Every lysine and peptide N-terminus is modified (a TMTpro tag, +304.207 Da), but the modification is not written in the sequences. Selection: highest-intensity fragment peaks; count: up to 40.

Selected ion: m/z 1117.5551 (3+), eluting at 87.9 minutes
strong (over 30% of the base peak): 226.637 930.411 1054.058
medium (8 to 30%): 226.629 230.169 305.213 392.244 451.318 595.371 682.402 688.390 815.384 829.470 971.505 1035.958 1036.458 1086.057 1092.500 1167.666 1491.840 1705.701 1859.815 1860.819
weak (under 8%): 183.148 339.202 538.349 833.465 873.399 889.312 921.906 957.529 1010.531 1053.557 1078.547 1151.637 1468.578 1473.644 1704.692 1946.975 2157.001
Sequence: SPAQPADREEEDDDPNLPIQFSGSK (confidence 99%)
Mods: only the fixed ones
Monoisotopic mass: 3349.6559 Da
Precursor error: -3.7 ppm
Matched intensity: 52%
Protein: Ubiquinol-cytochrome c reductase complex assembly factor 4 (Uqcc4, Q6RUT7)
Residues: 34-58
Taxon: Mus musculus
Fragment ions:
cleaved tag: 305.213
internal-PIQ: 339.202
b1: 392.244
y1: 451.318
y2: 538.349
y3: 595.371
y4: 682.402
b4: 688.390
b12 2+: 815.384
y5: 829.470
b14-NH3 2+: 921.906
b14 2+: 930.411
y6: 957.529
b7: 971.505
b16 2+: 1035.958
b16 2+ isotope: 1036.458
b17 2+: 1092.500
y8: 1167.666
y11: 1491.840
b14: 1859.815
b14 isotope: 1860.819

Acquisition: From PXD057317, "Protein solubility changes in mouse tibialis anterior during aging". Source organism: Mus musculus. Tissue fractions run on short SDS gels, in-gel trypsin digestion, 18-plex TMT labelling, pooled, basic pH reverse-phase HPLC fractionation, nano C18 LC-MS/MS (90 min) on Orbitrap Exploris 480, data-dependent HCD. Recorded for this sample: material: tibialis anterior muscle; fraction: 54. The proteins were cleaved with trypsin. Run on Orbitrap Exploris 480, fragmented with HCD.